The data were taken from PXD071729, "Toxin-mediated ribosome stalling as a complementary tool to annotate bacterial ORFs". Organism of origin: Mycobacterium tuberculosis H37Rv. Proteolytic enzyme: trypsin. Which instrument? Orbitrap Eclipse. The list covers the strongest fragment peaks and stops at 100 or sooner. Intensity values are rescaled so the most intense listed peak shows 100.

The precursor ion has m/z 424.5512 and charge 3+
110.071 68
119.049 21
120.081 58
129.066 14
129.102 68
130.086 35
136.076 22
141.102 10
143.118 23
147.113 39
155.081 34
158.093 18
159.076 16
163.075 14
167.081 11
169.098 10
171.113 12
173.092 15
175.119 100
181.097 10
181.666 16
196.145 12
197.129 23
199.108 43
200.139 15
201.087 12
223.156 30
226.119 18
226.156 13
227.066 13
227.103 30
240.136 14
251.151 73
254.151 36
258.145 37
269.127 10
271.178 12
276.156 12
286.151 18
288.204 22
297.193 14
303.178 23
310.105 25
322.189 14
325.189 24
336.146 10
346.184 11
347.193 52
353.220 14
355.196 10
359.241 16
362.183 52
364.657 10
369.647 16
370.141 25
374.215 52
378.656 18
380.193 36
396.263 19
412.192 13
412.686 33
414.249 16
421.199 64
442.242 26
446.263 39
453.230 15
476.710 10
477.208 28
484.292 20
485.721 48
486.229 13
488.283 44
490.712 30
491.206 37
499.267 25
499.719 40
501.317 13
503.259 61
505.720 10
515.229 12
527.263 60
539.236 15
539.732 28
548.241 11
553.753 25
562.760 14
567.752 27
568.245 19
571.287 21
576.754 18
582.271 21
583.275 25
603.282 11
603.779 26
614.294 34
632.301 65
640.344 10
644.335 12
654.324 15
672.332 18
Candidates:
  HLEFIEEAQR 99%
PTMs: none; Intensity explained: 31%; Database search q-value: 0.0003; From protein: Threonine--tRNA ligase (thrS, P9WFT5); Species: Mycobacterium tuberculosis; Residues whose order the peaks leave open: H1-L2
Interpreted peaks:
mz,ion
110.071,immonium H
120.081,immonium F
158.093,y1-NH3
175.119,y1
223.156,a2
251.151,b2
286.151,y2-NH3
303.178,y2
362.183,b3-H2O
374.215,y3
380.193,b3
486.229,y4-NH3
499.267,a4
503.259,y4
527.263,b4
614.294,y5-H2O
632.301,y5
640.344,b5